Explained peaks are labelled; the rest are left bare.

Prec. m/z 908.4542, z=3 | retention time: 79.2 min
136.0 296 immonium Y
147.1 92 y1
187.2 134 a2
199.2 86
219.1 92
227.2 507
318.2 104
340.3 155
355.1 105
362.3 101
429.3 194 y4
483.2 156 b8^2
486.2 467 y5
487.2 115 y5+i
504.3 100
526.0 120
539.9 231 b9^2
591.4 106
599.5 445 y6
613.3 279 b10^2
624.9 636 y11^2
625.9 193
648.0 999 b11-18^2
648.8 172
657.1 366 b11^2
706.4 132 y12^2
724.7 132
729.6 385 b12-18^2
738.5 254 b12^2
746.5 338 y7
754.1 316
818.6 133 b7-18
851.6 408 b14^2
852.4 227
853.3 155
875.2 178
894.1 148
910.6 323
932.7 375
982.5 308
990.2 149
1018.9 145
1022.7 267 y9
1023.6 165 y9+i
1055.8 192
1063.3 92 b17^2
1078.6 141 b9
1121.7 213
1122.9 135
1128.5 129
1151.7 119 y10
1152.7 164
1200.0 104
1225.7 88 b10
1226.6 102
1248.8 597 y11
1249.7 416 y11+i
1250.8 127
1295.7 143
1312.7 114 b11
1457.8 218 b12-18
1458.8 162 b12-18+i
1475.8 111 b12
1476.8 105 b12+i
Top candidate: LTAFEHHEIFSYPEIYFLGPNAK (near certain, 99%)
Mods: none
Monoisotopic mass: 2722.3431 Da
Protein: Dual specificity tyrosine-phosphorylation-regulated kinase 2 (Dyrk2, Q5U4C9)
Residues: 165-187
Observed mass: 2722.341 Da

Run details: Taxonomy: Mus musculus. Sample details: strain: Swiss; material: brain synaptic membrane fraction; time: postnatal day 15; extract: immunoprecipitation, on-bead tryptic digest. Protein digestion was performed with trypsin. The instrument in this experiment was Orbitrap Fusion Lumos; ions were fragmented by HCD. Low-resolution MS/MS; allow 0.5 m/z on fragment masses.